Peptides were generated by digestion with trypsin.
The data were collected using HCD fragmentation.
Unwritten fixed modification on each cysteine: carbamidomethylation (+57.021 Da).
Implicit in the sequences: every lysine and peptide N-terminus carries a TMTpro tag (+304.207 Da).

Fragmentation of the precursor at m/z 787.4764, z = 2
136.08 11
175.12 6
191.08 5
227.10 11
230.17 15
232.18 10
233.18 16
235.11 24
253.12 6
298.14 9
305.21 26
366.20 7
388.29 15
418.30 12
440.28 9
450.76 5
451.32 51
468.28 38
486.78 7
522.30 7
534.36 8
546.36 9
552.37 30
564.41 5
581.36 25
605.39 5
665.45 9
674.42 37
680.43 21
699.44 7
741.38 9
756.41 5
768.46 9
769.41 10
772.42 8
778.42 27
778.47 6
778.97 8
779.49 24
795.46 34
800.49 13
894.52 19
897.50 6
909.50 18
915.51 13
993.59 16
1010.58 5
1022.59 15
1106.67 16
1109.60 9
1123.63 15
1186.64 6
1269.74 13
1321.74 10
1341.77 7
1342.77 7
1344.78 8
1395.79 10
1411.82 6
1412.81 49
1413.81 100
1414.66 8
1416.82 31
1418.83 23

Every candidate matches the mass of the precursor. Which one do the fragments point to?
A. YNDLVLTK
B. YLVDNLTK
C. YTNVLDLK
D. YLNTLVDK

B = YLVDNLTK. How many b and y ions does each candidate match? 8 for A, 14 for B, 5 for C and 7 for D.

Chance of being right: 99%
Peak labels: 451.32 is y1; 468.28 is b1; 795.46 is b4; 552.37 is y2; 305.21 is cleaved tag; 581.36 is b2; 779.49 is y4; 680.43 is b3; 894.52 is y5; 909.50 is b5; 993.59 is y6; 1106.67 is y7; 1022.59 is b6; 1123.63 is b7; 136.08 is immonium Y; 440.28 is a1; 665.45 is y3; 534.36 is y2-H2O; 778.97 is p-NH3 2+; 778.47 is p-H2O 2+